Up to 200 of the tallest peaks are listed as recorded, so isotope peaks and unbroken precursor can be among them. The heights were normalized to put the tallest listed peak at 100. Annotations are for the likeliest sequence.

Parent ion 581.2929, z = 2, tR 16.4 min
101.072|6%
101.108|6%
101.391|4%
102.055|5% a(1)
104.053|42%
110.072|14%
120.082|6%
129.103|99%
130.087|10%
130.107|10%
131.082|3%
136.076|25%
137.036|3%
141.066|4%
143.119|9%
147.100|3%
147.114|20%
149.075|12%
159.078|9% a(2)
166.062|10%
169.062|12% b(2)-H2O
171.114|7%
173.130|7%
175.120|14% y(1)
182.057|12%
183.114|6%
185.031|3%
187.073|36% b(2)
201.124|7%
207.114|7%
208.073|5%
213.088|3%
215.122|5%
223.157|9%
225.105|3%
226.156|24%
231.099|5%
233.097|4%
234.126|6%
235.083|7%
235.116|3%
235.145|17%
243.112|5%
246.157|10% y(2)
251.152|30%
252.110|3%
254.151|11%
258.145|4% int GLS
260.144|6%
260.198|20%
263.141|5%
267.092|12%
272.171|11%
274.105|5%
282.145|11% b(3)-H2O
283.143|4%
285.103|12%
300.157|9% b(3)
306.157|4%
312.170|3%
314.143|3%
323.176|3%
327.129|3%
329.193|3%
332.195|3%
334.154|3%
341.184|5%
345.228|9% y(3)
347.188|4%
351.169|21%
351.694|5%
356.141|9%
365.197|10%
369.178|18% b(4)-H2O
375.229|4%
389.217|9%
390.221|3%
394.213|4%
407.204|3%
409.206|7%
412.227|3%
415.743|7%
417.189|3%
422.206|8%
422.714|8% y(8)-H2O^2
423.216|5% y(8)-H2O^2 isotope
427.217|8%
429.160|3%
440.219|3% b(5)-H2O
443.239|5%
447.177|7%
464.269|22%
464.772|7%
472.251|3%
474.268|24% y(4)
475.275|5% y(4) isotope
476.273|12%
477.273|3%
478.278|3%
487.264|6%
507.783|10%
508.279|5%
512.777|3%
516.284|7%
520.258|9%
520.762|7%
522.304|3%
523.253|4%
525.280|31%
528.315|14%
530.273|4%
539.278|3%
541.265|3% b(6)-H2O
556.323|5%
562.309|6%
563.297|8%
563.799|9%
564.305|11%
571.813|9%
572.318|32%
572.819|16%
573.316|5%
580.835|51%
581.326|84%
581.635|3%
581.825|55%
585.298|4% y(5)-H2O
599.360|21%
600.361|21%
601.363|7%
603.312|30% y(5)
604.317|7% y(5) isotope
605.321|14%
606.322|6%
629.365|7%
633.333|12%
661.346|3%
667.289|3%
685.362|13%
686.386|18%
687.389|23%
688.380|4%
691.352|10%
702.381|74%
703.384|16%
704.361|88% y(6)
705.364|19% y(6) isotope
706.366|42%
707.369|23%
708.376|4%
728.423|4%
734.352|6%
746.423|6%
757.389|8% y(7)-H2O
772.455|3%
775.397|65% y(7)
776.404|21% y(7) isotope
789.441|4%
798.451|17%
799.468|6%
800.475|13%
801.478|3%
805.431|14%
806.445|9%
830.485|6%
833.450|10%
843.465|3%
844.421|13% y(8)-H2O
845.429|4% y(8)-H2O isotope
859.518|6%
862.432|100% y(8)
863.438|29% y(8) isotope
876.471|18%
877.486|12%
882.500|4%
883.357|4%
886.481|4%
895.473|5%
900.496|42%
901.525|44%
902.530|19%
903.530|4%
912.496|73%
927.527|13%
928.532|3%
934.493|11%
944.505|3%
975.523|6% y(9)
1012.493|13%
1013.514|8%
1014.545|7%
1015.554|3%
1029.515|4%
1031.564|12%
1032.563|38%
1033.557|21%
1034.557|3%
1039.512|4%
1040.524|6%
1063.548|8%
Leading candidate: EGLSATEEVAR
Estimated confidence: 99%
Also possible: none
Mods: none
Calculated mass: 1160.5673 Da
Mass error: +3.4 ppm
Measured neutral mass: 1160.571 Da
Order not shown by the fragments: E1-G2
Likely co-fragmented peptide: KMTLSPIGGQK [z=2] - y(1) at 147.114 | b(2) at 260.144 | y(3) at 332.195 | y(4) at 389.217 | y(7) at 686.386 | y(8) at 799.468 | y(10) at 1031.564

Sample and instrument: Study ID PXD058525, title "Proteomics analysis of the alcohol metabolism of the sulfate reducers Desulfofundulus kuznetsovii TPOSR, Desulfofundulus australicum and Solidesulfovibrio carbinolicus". Conditions of this sample: material: cells; genotype: wild type; treatment: electron donor: methanol; dose: 20 mM; medium: sulfate basal medium with cobalt and vitamin B12; time: mid-exponential phase. The peptides result from digestion with trypsin. Spectra were recorded on Orbitrap Exploris 480 using HCD fragmentation.